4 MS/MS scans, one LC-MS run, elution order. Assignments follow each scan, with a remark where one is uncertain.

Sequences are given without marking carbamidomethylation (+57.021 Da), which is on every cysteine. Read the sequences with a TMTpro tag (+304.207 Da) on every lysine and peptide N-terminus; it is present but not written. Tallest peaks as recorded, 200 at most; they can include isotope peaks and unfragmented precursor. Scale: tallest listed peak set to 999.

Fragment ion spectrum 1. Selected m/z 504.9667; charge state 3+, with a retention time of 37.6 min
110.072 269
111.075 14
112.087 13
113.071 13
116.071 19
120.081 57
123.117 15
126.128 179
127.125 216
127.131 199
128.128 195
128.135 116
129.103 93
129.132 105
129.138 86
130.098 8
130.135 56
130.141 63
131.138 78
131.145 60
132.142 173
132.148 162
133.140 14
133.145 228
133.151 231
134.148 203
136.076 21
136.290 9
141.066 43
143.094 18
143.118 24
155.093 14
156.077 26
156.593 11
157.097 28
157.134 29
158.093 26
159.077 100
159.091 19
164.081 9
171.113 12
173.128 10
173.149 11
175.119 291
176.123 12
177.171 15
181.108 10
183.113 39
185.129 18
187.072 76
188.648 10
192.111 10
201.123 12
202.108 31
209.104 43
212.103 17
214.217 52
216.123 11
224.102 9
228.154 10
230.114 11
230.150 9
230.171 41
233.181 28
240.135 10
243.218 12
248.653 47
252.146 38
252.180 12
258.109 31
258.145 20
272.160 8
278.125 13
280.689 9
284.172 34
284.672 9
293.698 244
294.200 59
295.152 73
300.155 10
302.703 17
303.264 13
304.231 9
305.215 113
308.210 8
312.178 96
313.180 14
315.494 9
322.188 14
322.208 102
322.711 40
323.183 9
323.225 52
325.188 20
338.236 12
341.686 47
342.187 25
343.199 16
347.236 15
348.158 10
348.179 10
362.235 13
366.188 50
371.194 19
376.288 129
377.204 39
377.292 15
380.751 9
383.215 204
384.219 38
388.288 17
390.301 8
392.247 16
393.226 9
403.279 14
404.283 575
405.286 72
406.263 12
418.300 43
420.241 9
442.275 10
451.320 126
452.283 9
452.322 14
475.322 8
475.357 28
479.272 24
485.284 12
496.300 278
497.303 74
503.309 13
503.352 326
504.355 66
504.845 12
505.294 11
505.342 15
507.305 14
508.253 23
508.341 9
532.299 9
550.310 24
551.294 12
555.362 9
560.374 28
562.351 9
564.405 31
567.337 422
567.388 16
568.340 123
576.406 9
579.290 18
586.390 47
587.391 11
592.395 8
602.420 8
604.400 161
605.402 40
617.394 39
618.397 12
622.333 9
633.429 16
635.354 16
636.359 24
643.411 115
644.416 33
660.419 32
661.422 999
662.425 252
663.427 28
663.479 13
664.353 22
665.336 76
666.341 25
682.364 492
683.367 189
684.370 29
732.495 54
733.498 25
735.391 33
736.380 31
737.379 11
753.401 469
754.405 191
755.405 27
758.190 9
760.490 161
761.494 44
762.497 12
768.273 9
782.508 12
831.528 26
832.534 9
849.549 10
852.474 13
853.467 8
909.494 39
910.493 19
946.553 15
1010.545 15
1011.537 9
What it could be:
* VVTGVAN[Deamidated]ALAHR (confident, 99%)
Protein: Hemoglobin fetal subunit beta (P02081)
Position in protein: 132-143
Peak assignments:
661.422: b4
404.283: b1
682.364: y6
753.401: y7
567.337: y5
503.352: b2
175.119: y1
496.300: y4
110.072: H immonium
662.425: b4 iso1
133.151: reporter
133.145: reporter
127.125: reporter
383.215: y3
134.148: reporter
127.131: reporter
128.128: reporter
754.405: y7 iso1
683.367: y6 iso1
126.128: reporter
132.142: reporter
132.148: reporter
760.490: b5
604.400: b3
376.288: a1
568.340: y5 iso1
128.135: reporter
643.411: b4-18
305.215: tag ion
129.132: reporter
159.077: int TG
312.178: y2
129.103: int GV-28
129.138: reporter
131.138: reporter
665.336: y6-17
187.072: int AN[Deamidated]
497.303: y4 iso1
295.152: y2-17
405.286: b1 iso1
504.355: b2 iso1
130.141: reporter
131.145: reporter
130.135: reporter
732.495: a5
366.188: y3-17
586.390: b3-18
248.653: y4(2+)
341.686: y6(2+)
761.494: b5 iso1
141.066: int TG-18
209.104: int AH
605.402: b3 iso1
377.204: y7(2+)
909.494: y9
183.113: int VT-18
384.219: y3 iso1
284.172: y5(2+)
644.416: b4-18 iso1
258.109: int AN[Deamidated]A
736.380: y7-17
157.134: int AL-28
684.370: y6 iso2
475.357: a2
157.097: int GV
663.427: b4 iso2
755.405: y7 iso2
831.528: b6
158.093: y1-17
733.498: a5 iso1
342.187: y6(2+) iso1
666.341: y6-17 iso1
143.118: int VA-28
479.272: y4-17
550.310: y5-17
258.145: int VTG
371.194: int AN[Deamidated]AL
910.493: y9 iso1
185.129: int AL
633.429: a4
377.292: a1 iso1
946.553: b7
1010.545: y10
133.140: reporter
322.188: int LAH
313.180: y2 iso1
111.075: H immonium iso1
852.474: y8
112.087: R-17 immonium
176.123: y1 iso1
762.497: b5 iso2
201.123: int VT
171.113: int VA
737.379: y7-17 iso1
156.593: y2(2+)
587.391: b3-18 iso1
192.111: y3(2+)
300.155: int N[Deamidated]AL
181.108: int AH-28
173.128: int VT-28
240.135: int VTG-18
832.534: b6 iso1
576.406: a3
284.672: y5(2+) iso1
393.226: int ALAH

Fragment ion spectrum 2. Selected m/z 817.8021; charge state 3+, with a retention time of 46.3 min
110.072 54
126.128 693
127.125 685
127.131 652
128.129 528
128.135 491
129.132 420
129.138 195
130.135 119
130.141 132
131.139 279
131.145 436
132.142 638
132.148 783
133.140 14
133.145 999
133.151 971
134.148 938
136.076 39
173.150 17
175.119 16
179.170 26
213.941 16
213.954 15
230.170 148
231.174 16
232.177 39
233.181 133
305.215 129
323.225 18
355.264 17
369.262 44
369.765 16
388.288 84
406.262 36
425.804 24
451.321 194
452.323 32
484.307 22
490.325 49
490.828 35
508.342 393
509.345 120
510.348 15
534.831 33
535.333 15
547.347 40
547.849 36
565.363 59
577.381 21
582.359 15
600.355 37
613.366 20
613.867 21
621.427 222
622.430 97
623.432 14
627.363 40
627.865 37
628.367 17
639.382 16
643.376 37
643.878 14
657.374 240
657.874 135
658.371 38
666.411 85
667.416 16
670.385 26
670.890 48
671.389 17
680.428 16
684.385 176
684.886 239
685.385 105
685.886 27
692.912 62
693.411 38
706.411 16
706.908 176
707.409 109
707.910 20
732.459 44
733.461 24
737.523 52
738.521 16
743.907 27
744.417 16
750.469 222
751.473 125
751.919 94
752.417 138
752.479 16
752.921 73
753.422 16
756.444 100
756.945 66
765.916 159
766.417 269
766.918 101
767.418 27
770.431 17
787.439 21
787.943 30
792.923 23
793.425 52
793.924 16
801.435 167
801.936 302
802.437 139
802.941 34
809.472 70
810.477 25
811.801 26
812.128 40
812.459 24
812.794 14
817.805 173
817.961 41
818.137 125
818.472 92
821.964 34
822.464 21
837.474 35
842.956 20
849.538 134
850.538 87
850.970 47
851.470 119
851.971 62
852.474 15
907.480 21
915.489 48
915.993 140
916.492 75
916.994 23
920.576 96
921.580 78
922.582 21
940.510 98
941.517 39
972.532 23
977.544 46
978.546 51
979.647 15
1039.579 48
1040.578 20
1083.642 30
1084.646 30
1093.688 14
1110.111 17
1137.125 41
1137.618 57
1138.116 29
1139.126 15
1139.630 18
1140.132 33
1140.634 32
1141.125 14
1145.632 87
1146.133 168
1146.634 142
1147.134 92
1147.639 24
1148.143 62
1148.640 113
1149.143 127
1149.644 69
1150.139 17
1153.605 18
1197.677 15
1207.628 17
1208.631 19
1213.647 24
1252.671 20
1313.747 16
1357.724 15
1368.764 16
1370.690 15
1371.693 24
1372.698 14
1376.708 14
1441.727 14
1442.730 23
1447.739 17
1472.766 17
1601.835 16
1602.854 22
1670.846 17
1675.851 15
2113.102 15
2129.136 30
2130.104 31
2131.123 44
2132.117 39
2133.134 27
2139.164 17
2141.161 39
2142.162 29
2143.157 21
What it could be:
* KIENCNYAVELGK isolated at M+1 (leaning, 70%)
* KLENCN[Deamidated]YAVELGK (doubtful, 20%)
Peak assignments for the first candidate:
133.145: reporter
133.151: reporter
134.148: reporter
132.148: reporter
126.128: reporter
127.125: reporter
127.131: reporter
132.142: reporter
128.129: reporter
128.135: reporter
131.145: reporter
129.132: reporter
508.342: y2
801.936: b8(2+) iso1
131.139: reporter
766.417: b7(2+) iso1
684.886: b6(2+) iso1
621.427: y3
750.469: y4
129.138: reporter
451.321: y1
684.385: b6(2+)
801.435: b8(2+)
765.916: b7(2+)
915.993: b10(2+) iso1
802.437: b8(2+) iso2
849.538: y5
130.141: reporter
305.215: tag ion
751.473: y4 iso1
509.345: y2 iso1
851.470: b9(2+) iso1
130.135: reporter
685.385: b6(2+) iso2
766.918: b7(2+) iso2
622.430: y3 iso1
920.576: y6
850.538: y5 iso1
921.580: y6 iso1
916.492: b10(2+) iso2
851.971: b9(2+) iso2
793.425: b8-17(2+) iso1
737.523: b1
490.325: b3(2+)
915.489: b10(2+)
850.970: b9(2+)
369.262: b1(2+)
732.459: y4-18
547.347: b4(2+)
627.363: b5(2+)
136.076: Y immonium
627.865: b5(2+) iso1
547.849: b4(2+) iso1
490.828: b3(2+) iso1
802.941: b8(2+) iso3
452.323: y1 iso1
1084.646: y7 iso1
1083.642: y7
767.418: b7(2+) iso3
685.886: b6(2+) iso3
811.801: parent-17(3+)
425.804: b2(2+)
733.461: y4-18 iso1
792.923: b8-17(2+)
916.994: b10(2+) iso3
922.582: y6 iso2
628.367: b5(2+) iso2
369.765: b1(2+) iso1
738.521: b1 iso1
793.924: b8-17(2+) iso2
752.479: y4 iso2
1357.724: y9
979.647: b3
852.474: b9(2+) iso3
510.348: y2 iso2
1197.677: y8
133.140: reporter
623.432: y3 iso2
1093.688: b4

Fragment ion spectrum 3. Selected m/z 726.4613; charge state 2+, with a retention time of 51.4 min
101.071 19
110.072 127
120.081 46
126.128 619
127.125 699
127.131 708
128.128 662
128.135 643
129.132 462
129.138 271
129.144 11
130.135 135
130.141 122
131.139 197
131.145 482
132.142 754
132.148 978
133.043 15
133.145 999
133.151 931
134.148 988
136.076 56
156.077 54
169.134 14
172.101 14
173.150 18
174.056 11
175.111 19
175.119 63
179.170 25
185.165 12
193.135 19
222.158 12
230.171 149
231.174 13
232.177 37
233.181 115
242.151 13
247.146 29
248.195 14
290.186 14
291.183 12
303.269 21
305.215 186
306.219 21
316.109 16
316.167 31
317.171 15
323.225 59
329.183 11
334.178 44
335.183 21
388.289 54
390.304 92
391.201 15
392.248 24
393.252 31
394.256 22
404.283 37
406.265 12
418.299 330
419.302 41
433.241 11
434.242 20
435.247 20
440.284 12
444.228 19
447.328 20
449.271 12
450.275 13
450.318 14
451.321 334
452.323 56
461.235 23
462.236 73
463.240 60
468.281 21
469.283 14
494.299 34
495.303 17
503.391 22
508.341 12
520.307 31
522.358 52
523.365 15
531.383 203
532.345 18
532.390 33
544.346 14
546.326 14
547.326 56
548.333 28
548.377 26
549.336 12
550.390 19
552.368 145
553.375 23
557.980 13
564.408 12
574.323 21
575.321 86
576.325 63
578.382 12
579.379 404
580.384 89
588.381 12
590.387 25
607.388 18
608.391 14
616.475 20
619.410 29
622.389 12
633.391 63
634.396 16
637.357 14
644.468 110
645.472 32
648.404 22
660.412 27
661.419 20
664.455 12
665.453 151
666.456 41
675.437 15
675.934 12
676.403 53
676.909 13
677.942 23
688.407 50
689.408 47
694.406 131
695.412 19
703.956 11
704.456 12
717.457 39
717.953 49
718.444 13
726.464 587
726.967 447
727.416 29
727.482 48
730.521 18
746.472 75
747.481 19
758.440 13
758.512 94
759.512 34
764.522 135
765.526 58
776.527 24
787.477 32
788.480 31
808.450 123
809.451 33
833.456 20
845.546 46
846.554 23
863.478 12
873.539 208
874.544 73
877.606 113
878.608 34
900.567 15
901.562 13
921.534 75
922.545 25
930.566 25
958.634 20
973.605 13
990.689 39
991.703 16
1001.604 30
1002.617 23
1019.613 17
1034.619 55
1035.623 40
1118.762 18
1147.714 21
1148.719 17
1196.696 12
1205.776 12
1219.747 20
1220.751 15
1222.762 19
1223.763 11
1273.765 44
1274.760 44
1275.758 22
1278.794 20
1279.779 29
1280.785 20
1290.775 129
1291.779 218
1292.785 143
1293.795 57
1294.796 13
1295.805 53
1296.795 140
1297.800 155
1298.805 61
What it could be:
* LLLNN[Deamidated]GAK (confident, 99%)
Protein: Aldo-keto reductase family 1 member B1 (AKR1B1, P15121)
Position in protein: 5-12
Peak assignments:
133.145: reporter
134.148: reporter
132.148: reporter
133.151: reporter
132.142: reporter
127.131: reporter
127.125: reporter
128.128: reporter
128.135: reporter
126.128: reporter
726.464: parent(2+)
131.145: reporter
129.132: reporter
726.967: parent(2+) iso1
579.379: y3
451.321: y1
418.299: b1
129.138: reporter
873.539: b5
531.383: b2
131.139: reporter
305.215: tag ion
130.135: reporter
694.406: y4
808.450: y5
130.141: reporter
644.468: b3
758.512: b4
390.304: a1
580.384: y3 iso1
921.534: y6
874.544: b5 iso1
452.323: y1 iso1
1034.619: y7
522.358: y2
717.953: parent-18(2+) iso1
845.546: a5
419.302: b1 iso1
1035.623: y7 iso1
717.457: parent-18(2+)
759.512: b4 iso1
532.390: b2 iso1
809.451: y5 iso1
645.472: b3 iso1
1001.604: b7
930.566: b6
922.545: y6 iso1
846.554: a5 iso1
503.391: a2
306.219: tag ion iso1
616.475: a3
695.412: y4 iso1
730.521: a4
523.365: y2 iso1
973.605: a7
129.144: reporter

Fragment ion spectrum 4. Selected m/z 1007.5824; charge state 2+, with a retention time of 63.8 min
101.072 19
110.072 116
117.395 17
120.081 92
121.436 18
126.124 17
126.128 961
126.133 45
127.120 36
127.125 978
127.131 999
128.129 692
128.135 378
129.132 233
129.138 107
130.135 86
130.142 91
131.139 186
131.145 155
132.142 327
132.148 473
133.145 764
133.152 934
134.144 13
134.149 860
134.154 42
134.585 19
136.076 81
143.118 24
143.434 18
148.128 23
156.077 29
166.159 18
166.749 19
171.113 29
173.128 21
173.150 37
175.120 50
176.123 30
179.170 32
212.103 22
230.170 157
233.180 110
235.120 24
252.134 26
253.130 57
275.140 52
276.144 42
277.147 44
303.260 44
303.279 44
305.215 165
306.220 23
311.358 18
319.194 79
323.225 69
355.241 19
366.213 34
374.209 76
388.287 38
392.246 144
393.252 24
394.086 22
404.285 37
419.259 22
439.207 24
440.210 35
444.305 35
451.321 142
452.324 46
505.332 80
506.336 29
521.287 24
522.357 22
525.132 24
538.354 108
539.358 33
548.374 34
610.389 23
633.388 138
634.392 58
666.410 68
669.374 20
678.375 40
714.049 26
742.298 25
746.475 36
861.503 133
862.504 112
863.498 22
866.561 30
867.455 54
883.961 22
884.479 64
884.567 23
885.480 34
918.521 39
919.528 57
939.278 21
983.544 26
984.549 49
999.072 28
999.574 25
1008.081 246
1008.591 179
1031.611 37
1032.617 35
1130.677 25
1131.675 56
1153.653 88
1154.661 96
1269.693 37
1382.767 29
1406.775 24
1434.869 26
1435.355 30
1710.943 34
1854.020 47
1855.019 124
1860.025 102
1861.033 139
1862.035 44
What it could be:
* SIQLDGLVW[Dioxidation]GASK (fairly confident, 90%)
Protein: Elongation factor 1-delta (EEF1D, P29692)
Position in protein: 220-232
Peak assignments:
127.131: reporter
127.125: reporter
126.128: reporter
133.152: reporter
134.149: reporter
133.145: reporter
128.129: reporter
132.148: reporter
128.135: reporter
132.142: reporter
129.132: reporter
131.139: reporter
305.215: tag ion
131.145: reporter
392.246: b1
451.321: y1
633.388: b3
861.503: b5
862.504: b5 iso1
538.354: y2
129.138: reporter
1154.661: y8 iso1
130.142: reporter
1153.653: y8
130.135: reporter
505.332: b2
666.410: y4
884.479: y5
634.392: b3 iso1
867.455: y5-17
452.324: y1 iso1
126.133: reporter
134.154: reporter
918.521: b6
1031.611: b7
746.475: b4
127.120: reporter
1032.617: b7 iso1
885.480: y5 iso1
539.358: y2 iso1
506.336: b2 iso1
999.072: parent-17(2+)
983.544: y6
1130.677: b8
999.574: parent-17(2+) iso1
393.252: b1 iso1
306.220: tag ion iso1
101.072: Q immonium
126.124: reporter
134.144: reporter

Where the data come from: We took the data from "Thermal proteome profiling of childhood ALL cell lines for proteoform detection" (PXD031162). Source species: Homo sapiens. Proteins were digested with trypsin. Spectra from Q Exactive HF, fragmentation method HCD.